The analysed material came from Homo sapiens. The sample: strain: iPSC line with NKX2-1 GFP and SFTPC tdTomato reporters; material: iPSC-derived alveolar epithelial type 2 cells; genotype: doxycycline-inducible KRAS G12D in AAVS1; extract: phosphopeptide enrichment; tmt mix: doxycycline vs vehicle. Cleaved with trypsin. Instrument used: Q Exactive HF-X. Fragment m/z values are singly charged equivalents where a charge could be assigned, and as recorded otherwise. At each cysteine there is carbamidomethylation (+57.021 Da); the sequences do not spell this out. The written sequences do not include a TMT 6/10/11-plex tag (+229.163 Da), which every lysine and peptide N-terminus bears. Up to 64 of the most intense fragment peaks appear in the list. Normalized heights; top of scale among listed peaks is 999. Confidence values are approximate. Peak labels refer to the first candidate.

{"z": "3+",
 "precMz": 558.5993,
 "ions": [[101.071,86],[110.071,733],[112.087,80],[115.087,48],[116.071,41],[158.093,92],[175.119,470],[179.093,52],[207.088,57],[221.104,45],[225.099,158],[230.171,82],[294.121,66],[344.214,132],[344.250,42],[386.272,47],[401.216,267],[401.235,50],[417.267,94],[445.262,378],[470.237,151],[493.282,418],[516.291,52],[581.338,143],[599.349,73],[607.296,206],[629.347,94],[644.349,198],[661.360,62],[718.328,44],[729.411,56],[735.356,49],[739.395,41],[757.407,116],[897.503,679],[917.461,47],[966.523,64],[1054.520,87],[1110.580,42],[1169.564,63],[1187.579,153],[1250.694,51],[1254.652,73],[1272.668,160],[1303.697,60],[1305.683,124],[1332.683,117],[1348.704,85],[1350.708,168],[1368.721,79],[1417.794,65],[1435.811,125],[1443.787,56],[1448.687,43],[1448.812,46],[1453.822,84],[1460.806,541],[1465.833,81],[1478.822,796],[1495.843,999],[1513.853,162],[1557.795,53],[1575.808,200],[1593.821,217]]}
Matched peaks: y(1) +R at 175.119; y(6) at 516.291; y(8) +GA at 644.349; y(10) +PR at 897.503; b(1) +R at 386.272; y(1)-NH3 at 158.093; y(11)-H3PO4 at 966.523; Imm-R-NH3 at 112.087; whole tag at 230.171
Rank 1: RGS(ph)S(ph)PRGAAGAAAR
Conf.: 0.90
Theoretical neutral mass: 1672.7763 Da
Bond coverage: 5 of 13
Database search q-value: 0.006
Protein match: Short transient receptor potential channel 6 (TRPC6, Q9Y210)
Residues: 11-24
Species: Homo sapiens
Precursor neutral mass: 1672.776 Da
Stretches of unproven order: G2-S4, P5-R6, G7-A8, A9-A13